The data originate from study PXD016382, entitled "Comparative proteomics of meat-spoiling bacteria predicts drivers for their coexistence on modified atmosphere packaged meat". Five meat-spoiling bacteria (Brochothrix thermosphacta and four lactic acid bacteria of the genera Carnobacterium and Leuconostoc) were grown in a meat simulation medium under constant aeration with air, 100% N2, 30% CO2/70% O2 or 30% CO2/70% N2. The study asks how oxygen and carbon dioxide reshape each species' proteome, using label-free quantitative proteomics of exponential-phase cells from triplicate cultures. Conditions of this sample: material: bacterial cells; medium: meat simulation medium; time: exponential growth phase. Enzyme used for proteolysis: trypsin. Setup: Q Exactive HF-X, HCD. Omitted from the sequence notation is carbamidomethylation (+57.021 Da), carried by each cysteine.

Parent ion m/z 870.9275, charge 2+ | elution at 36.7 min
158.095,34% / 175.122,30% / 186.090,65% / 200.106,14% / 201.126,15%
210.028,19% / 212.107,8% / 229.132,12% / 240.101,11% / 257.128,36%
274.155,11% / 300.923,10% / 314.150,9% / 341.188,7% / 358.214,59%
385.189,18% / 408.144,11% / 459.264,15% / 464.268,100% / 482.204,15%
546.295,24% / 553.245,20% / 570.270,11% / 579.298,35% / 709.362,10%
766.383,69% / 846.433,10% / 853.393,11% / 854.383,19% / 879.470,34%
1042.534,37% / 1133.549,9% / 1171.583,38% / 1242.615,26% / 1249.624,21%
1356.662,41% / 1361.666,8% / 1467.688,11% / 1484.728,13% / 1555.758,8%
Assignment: NAAQNAEYIGYSTPNK, probability 99%
Modifications: none; Precursor mass error: +16.6 ppm; Bond coverage: 12 of 15; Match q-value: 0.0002; Order not fixed by the main ion series: N1-A2, P14-K16
Annotation:
* 766.383 = y7
* 186.090 = b2
* 358.214 = y3
* 1356.662 = y12
* 1171.583 = y10
* 1042.534 = y9
* 257.128 = b3
* 158.095 = a2
* 879.470 = y8
* 1242.615 = y11
* 546.295 = y5
* 553.245 = b6-NH3
* 385.189 = b4
* 459.264 = y4
* 482.204 = b5-NH3
* 200.106 = int AQ
* 1484.728 = y13
* 229.132 = a3
* 570.270 = b6
* 1467.688 = y13-NH3
* 240.101 = b3-NH3
* 709.362 = y6
* 314.150 = int AQN
* 212.107 = int PN
* 1555.758 = y14
* 341.188 = y3-NH3